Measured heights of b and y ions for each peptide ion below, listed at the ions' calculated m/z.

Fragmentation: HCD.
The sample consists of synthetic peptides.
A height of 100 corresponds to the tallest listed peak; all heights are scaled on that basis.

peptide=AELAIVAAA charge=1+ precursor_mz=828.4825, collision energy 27
<peaks>
161.092 = 3 (y_2)
201.087 = 6 (b_2)
232.129 = 3 (y_3)
314.171 = 37 (b_3)
331.198 = 5 (y_4)
385.208 = 100 (b_4)
444.282 = 5 (y_5)
498.292 = 68 (b_5)
597.361 = 44 (b_6)
668.398 = 37 (b_7)
739.435 = 17 (b_8)
</peaks>

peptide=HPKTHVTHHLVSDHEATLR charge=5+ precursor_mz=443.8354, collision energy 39
<peaks>
175.119 = 100 (y_1)
235.119 = 24 (b_2)
288.203 = 14 (y_2)
363.698 = 33 (y_6(2+))
389.251 = 29 (y_3)
401.222 = 5 (b_7(2+))
421.212 = 10 (y_7(2+))
460.288 = 81 (y_4)
464.262 = 10 (b_4)
464.728 = 14 (y_8(2+))
469.751 = 19 (b_8(2+))
514.262 = 10 (y_9(2+))
538.281 = 10 (b_9(2+))
589.330 = 67 (y_5)
726.389 = 29 (y_6)
801.437 = 10 (b_7)
841.416 = 10 (y_7)
928.448 = 14 (y_8)
1027.517 = 10 (y_9)
</peaks>

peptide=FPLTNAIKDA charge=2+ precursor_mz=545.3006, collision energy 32
<peaks>
205.082 = 18 (y_2)
245.128 = 47 (b_2)
333.177 = 43 (y_3)
358.213 = 10 (b_3)
446.261 = 17 (y_4)
471.766 = 100 (y_9(2+))
500.777 = 11 (b_9(2+))
517.298 = 12 (y_5)
631.341 = 19 (y_6)
644.340 = 25 (b_6)
732.389 = 77 (y_7)
757.424 = 10 (b_7)
845.473 = 48 (y_8)
942.525 = 33 (y_9)
</peaks>

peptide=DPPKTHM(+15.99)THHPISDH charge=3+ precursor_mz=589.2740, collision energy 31
<peaks>
156.077 = 48 (y_1)
213.087 = 16 (b_2)
271.104 = 8 (y_2)
353.169 = 20 (y_6(2+))
358.136 = 20 (y_3)
471.220 = 4 (y_4)
568.273 = 100 (y_5)
599.775 = 4 (b_10(2+))
614.270 = 8 (y_10(2+))
664.794 = 20 (y_11(2+))
705.331 = 12 (y_6)
728.841 = 12 (y_12(2+))
748.359 = 40 (b_13(2+))
777.368 = 52 (y_13(2+))
805.873 = 4 (b_14(2+))
</peaks>

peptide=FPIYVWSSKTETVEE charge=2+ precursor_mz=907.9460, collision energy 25
<peaks>
245.128 = 58 (b_2)
277.103 = 53 (y_2)
358.213 = 68 (b_3)
521.276 = 58 (b_4)
620.344 = 84 (b_5)
769.898 = 36 (b_13(2+))
806.424 = 50 (b_6)
834.412 = 78 (y_14(2+))
922.436 = 26 (y_8)
1009.468 = 58 (y_9)
1195.548 = 100 (y_10)
1294.616 = 49 (y_11)
1439.721 = 31 (b_12)
1457.679 = 45 (y_12)
1538.789 = 21 (b_13)
</peaks>